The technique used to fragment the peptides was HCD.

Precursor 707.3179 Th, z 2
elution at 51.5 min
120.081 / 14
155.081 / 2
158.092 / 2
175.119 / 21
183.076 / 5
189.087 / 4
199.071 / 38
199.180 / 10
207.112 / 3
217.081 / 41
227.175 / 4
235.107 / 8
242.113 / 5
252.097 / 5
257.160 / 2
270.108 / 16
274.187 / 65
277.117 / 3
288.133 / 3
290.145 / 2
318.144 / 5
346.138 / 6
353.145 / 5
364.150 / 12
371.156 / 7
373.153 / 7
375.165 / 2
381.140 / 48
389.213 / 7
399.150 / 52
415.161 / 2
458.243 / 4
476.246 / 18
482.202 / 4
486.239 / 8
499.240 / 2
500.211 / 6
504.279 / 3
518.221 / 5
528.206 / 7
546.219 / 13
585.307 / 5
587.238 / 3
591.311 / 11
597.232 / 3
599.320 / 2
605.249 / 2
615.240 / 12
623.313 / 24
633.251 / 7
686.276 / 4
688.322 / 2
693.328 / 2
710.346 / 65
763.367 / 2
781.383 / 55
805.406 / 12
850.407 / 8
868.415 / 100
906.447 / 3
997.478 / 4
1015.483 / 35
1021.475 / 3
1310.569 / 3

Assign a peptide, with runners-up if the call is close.
[Gln->pyro-Glu]-QASEFSASFSDVR, very strong

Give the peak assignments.
| m/z | ion |
|---|---|
| 868.42 | y8 |
| 274.19 | y2 |
| 710.35 | y6 |
| 781.38 | y7 |
| 399.15 | b4 |
| 381.14 | b4-H2O |
| 217.08 | internal SE |
| 199.07 | internal SE-H2O |
| 1015.48 | y9 |
| 623.31 | y5 |
| 175.12 | y1 |
| 476.25 | y4 |
| 270.11 | b3 |
| 120.08 | imm. F |
| 546.22 | b5 |
| 364.15 | internal SEF |
| 615.24 | b6-H2O |
| 850.41 | y8-H2O |
| 235.11 | internal FS |
| 528.21 | b5-H2O |
| 633.25 | b6 |
| 389.21 | y3 |
| 371.16 | a4 |
| 346.14 | internal SEF-H2O |
| 242.11 | a3 |
| 252.10 | b3-H2O |
| 518.22 | a5 |
| 183.08 | b2 |
| 997.48 | y9-H2O |
| 686.28 | b7-H2O |
| 189.09 | internal SE-CO |
| 277.12 | internal EF |
| 207.11 | internal FS-CO |
| 763.37 | y7-H2O |
| 499.24 | y9-H2O^2+ |
| 158.09 | y1-NH3 |
| 155.08 | a2 |
| 257.16 | y2-NH3 |

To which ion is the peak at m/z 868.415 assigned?
At m/z 868.415 the ion is y8, which denotes the last 8 residues (SASFSDVR), charge 1+.

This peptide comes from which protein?
Lariat debranching enzyme (DBR1, Q9UK59), residues 457 to 469.

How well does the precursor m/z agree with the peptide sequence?
Computed m/z 707.3177, giving +0.3 ppm error.